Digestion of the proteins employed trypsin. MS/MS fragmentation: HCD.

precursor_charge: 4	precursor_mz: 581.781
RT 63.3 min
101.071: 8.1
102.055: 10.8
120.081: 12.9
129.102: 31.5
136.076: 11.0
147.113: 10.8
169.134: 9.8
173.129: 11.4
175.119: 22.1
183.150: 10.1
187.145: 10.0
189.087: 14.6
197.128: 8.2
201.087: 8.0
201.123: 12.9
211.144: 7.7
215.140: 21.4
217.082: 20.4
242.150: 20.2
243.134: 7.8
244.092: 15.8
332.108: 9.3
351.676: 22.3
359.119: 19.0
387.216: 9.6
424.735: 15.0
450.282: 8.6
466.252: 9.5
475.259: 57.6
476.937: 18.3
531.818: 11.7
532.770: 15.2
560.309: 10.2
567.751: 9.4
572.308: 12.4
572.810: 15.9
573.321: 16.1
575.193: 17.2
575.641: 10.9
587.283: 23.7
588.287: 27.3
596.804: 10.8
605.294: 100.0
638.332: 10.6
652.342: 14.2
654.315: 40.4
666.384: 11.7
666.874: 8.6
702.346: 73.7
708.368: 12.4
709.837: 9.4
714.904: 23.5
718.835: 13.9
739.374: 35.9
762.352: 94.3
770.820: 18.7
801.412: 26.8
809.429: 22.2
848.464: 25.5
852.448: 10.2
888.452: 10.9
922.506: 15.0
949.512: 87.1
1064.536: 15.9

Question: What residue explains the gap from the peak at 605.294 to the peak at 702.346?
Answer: The gap is 97.052, which matches proline (P), residue mass 97.053.

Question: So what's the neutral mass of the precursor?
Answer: Neutral mass: 2323.095 Da; formula: (m/z − 1.00728) × 4.

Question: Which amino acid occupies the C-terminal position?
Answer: Arginine, i.e. R.

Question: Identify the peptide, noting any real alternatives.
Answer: KPTYDPVSEDQDPLSSDFKR (prob. 0.99)

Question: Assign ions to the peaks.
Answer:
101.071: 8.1 imm Q
102.055: 10.8 imm E
120.081: 12.9 imm F
129.102: 31.5 ?
136.076: 11.0 imm Y
147.113: 10.8 ?
169.134: 9.8 int PV-CO
173.129: 11.4 int LS-CO
175.119: 22.1 y1
183.150: 10.1 int PL-CO
187.145: 10.0 ?
189.087: 14.6 int SE-CO
197.128: 8.2 int PV
201.087: 8.0 ?
201.123: 12.9 int LS
211.144: 7.7 int PL
215.140: 21.4 ?
217.082: 20.4 int SE
242.150: 20.2 ?
243.134: 7.8 ?
244.092: 15.8 int DQ
332.108: 9.3 int SED
351.676: 22.3 b6(2+)
359.119: 19.0 int DQD
387.216: 9.6 ?
424.735: 15.0 ?
450.282: 8.6 y3
466.252: 9.5 y8-H2O(2+)
475.259: 57.6 y8(2+)
476.937: 18.3 ?
531.818: 11.7 ?
532.770: 15.2 y9(2+)
560.309: 10.2 ?
567.751: 9.4 ?
572.308: 12.4 ?
572.810: 15.9 ?
573.321: 16.1 ?
575.193: 17.2 ?
575.641: 10.9 ?
587.283: 23.7 b5-H2O
588.287: 27.3 y10-NH3(2+)
596.804: 10.8 y10(2+)
605.294: 100.0 b5
638.332: 10.6 ?
652.342: 14.2 y5
654.315: 40.4 y11(2+)
666.384: 11.7 ?
666.874: 8.6 ?
702.346: 73.7 b6
708.368: 12.4 ?
709.837: 9.4 y12-H2O(2+)
714.904: 23.5 ?
718.835: 13.9 y12(2+)
739.374: 35.9 y6
762.352: 94.3 y13(2+)
770.820: 18.7 ?
801.412: 26.8 b7
809.429: 22.2 ?
848.464: 25.5 ?
852.448: 10.2 ?
888.452: 10.9 b8
922.506: 15.0 ?
949.512: 87.1 y8
1064.536: 15.9 y9

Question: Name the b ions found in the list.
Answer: b5, b6, b7 and b8.